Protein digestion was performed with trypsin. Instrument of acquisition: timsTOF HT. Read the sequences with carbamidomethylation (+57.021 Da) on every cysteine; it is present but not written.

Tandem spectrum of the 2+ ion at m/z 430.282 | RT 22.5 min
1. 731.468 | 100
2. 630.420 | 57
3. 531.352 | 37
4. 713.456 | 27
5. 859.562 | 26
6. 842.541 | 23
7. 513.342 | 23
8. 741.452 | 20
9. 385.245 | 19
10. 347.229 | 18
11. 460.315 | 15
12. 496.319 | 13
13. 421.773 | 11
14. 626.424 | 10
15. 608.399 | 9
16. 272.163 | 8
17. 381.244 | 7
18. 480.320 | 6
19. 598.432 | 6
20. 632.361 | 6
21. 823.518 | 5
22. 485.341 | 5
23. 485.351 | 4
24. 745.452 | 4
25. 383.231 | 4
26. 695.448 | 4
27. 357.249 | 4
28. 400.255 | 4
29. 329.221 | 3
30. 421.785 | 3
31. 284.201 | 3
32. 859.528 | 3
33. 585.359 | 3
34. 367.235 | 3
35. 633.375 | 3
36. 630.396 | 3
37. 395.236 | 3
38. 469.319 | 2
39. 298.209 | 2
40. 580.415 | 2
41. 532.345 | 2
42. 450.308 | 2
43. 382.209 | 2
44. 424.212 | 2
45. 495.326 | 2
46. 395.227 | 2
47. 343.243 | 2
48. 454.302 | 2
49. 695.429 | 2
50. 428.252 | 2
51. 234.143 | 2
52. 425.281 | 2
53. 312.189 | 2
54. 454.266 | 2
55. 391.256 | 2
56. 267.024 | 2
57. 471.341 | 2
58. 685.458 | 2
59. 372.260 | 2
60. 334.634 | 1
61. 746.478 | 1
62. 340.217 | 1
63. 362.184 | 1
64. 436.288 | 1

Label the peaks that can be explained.
234.143: y2 +SK, 347.229: y3 +L, 460.315: y4 +I, 531.352: y5 +A, 630.420: y6 +V, 731.468: y7 +T, 329.221: b3 +KTV, 400.255: b4 +A, 513.342: b5 +I, 626.424: b6 +L, 713.456: b7 +S, 312.189: b3-NH3, 383.231: b4-NH3, 495.326: b5-H2O, 496.319: b5-NH3, 695.448: b7-H2O, 372.260: a4, 598.432: a6, 685.458: a7, 421.773: parent-NH3 2+, 859.562: parent, 272.163: internal-TVA, 385.245: internal-TVAI

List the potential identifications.
KTVAILSK [99%]